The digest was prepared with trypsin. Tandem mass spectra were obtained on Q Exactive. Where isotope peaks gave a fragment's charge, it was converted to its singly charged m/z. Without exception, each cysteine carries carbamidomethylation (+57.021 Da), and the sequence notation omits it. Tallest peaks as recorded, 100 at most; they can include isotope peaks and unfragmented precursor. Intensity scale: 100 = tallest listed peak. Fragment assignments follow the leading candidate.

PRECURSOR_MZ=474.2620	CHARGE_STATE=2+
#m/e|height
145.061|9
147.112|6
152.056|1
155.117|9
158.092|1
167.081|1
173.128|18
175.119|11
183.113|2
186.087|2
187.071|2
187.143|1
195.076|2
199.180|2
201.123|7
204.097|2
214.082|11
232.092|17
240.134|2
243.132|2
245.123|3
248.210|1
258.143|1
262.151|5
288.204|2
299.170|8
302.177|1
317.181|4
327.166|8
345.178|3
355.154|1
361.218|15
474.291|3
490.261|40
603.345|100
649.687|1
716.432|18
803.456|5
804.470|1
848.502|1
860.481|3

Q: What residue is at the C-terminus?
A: Arginine [R].

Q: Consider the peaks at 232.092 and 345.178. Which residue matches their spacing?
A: A residue mass of 113.084, that of leucine or isoleucine (L/I), matches the observed gap of 113.086.

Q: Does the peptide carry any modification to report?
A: Modifications to report: none.

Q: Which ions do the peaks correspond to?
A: 175.119 y1; 262.151 y2; 361.218 y3; 490.261 y4; 603.345 y5; 302.177 y5^2; 716.432 y6; 803.456 y7; 860.481 y8; 145.061 b2; 232.092 b3; 345.178 b4; 158.092 y1-NH3; 245.123 y2-NH3; 214.082 b3-H2O; 327.166 b4-H2O; 204.097 a3; 317.181 a4; 173.128 int(SI-CO); 183.113 int(SI-H2O); 201.123 int(SI); 240.134 int(GSI-H2O); 243.132 int(LE); 258.143 int(GSI)

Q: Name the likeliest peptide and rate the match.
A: {"SGSILEVSR": 0.99}

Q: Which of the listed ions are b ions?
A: b2, b3 and b4.

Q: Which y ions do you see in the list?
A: y1, y2, y3, y4, y5, y6, y7 and y8.